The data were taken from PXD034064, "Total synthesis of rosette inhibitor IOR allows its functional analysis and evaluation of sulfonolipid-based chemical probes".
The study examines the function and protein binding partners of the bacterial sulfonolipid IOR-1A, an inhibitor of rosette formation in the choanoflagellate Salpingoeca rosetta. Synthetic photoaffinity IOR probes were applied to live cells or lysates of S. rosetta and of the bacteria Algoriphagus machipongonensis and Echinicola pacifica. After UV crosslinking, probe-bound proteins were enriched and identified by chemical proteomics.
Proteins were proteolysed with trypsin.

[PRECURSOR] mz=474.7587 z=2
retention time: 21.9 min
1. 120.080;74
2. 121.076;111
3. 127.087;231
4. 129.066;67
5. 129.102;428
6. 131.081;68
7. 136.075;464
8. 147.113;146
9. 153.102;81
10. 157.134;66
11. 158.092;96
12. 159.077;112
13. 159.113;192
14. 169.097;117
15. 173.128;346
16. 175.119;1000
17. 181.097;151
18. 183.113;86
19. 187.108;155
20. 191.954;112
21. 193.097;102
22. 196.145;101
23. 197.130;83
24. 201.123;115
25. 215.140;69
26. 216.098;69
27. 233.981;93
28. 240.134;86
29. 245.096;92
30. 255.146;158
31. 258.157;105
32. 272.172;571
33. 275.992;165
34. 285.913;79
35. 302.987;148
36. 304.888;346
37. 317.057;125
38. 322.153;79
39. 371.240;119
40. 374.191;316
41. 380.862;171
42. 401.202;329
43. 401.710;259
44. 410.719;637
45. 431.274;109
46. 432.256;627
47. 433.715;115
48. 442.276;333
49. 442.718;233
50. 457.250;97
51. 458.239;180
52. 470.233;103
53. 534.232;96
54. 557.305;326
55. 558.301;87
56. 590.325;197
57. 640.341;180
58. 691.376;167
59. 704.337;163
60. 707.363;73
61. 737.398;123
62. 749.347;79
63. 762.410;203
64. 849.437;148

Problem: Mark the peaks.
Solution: y1 = 175.119, y4 = 432.256, y8 = 762.410, y6 = 590.325, a2 = 159.113, y7 = 691.376, b2 = 187.108, y9 = 849.437, b2-H2O = 169.097, y2-H2O = 258.157, y1-NH3 = 158.092, b3-H2O = 240.134

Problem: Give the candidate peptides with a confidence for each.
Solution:
- VSATSAVGTR	very strong, 99%